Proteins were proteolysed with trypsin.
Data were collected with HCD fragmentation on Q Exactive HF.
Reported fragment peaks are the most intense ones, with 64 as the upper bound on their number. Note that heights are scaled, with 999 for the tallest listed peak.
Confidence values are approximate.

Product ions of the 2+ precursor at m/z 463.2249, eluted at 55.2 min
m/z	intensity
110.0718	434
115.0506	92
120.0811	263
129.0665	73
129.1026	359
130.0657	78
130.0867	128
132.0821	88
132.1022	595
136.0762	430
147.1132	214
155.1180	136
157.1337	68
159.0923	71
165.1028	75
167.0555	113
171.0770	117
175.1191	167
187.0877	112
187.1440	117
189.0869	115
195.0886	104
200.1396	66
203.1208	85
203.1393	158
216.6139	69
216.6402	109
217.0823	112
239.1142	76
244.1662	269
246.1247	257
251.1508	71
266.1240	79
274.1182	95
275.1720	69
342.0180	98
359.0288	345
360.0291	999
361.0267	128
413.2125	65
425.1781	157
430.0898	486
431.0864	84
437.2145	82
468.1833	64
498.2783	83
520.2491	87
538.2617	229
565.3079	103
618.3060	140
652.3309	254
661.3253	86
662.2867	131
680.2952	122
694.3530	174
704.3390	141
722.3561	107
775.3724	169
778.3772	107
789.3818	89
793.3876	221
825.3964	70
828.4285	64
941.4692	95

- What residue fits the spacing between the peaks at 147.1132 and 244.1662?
  Gap: 97.0530 | Match: proline (P) | Residue mass: 97.0528

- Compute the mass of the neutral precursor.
  A neutral mass of 924.435 Da follows from (m/z − 1.00728) × 2.

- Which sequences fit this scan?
  SWSTGYPK
Est. probability: 0.95

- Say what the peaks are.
  136.0762 [imm Y], 129.1026 [y1-H2O], 244.1662 [y2], 246.1247 [a2], 652.3309 [y6], 147.1132 [y1], 130.0867 [y1-NH3], 274.1182 [b2], 159.0923 [imm W]

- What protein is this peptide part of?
  Noelin-3 (OLFM3, Q96PB7), residues 384 to 391.

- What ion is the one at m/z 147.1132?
  Peak m/z 147.1132 -> y1: the last residue (K), charge 1+.

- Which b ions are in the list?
  b2.